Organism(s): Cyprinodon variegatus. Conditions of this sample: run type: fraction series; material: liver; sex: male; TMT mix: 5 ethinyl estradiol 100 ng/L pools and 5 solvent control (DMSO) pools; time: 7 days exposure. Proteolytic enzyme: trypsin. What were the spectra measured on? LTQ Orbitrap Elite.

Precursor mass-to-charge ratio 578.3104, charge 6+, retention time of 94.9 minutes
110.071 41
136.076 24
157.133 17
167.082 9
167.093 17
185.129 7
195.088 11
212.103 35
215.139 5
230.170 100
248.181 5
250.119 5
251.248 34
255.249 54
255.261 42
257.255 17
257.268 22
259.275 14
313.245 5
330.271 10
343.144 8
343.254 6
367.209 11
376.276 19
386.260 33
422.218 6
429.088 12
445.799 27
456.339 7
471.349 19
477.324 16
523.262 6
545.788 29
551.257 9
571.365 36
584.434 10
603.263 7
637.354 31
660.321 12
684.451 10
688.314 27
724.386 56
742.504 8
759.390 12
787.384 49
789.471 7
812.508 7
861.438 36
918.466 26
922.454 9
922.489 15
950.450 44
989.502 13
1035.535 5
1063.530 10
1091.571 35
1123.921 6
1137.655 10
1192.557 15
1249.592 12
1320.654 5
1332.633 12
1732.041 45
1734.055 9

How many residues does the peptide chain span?
27 amino acid residues.

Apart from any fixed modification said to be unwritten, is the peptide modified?
The answer is yes: a TMT 6/10/11-plex tag on K15, carbamidomethylation on C25 and a TMT 6/10/11-plex tag on K27.

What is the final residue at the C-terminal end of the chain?
Lysine, K.

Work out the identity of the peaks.
- y1 +K[TMT6plex], 376.276
- y2 +T, 477.324
- y3 +C[Carbamidomethyl], 637.354
- y4 +S, 724.386
- y5 +H, 861.438
- y6 +G, 918.466
- y7 +A, 989.502
- y10 +MVT, 1320.654
- b2 +AL, 185.129
- b5 +NDH, 551.257
- b6 +H, 688.314
- b7 +V, 787.384
- b8 +Y, 950.450
- b9 +L, 1063.530
- b11 +EG, 1249.592
- y5-H2O++, 422.218
- b9-H2O++, 523.262
- b12-H2O, 1332.633
- a2, 157.133
- a6, 660.321
- a7, 759.390
- a8, 922.454
- a9, 1035.535
- internal GH-CO, 167.093
- internal GH, 195.088
- internal PN, 212.103
- internal TL, 215.139
- internal PNM, 343.144
- internal LK[TMT6plex], 471.349
- internal LLK[TMT6plex], 584.434
- Imm-H, 110.071
- Imm-Y, 136.076
- cleaved tag, 230.170

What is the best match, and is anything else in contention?
  ALNDHHVYLEGTLLK[TMT6plex]PNMVTAGHSC[Carbamidomethyl]TK[TMT6plex] | almost certain